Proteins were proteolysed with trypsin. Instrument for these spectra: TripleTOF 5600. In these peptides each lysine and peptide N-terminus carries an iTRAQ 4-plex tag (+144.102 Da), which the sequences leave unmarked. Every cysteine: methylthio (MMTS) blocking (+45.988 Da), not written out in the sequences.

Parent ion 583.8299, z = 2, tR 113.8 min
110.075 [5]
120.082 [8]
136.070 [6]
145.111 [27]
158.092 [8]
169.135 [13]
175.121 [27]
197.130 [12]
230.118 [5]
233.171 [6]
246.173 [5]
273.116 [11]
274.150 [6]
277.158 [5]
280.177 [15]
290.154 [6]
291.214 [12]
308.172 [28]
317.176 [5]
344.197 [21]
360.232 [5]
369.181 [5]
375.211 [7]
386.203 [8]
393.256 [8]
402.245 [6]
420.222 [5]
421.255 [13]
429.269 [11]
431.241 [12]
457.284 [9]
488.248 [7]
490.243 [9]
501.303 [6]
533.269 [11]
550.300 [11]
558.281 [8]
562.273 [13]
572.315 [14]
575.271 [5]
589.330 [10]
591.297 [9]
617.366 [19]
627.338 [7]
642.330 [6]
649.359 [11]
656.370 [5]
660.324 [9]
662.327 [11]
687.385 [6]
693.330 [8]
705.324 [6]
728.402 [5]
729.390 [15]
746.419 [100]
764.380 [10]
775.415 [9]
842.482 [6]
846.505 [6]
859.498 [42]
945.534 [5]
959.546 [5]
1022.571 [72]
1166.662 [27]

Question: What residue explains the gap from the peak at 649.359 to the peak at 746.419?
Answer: gap=97.060; residue=proline (P); residue mass=97.053

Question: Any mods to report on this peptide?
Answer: Negative.

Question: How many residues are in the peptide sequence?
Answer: A total of 8 residues.

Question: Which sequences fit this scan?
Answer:
#1 YLPVFLDR - secure, 99%

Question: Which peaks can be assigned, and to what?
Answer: Imm-F 120.082; cleaved tag 145.111; y1-NH3 158.092; internal PV-CO 169.135; y1 175.121; internal PV 197.130; y2-NH3 273.116; a1 280.177; b1 308.172; internal PVF 344.197; y3-NH3 386.203; a2 393.256; b2 421.255; y4-NH3 533.269; y4 550.300; b4 617.366; y5 649.359; y6-H2O 728.402; y6-NH3 729.390; y6 746.419; y7-NH3 842.482; y7 859.498; precursor 1166.662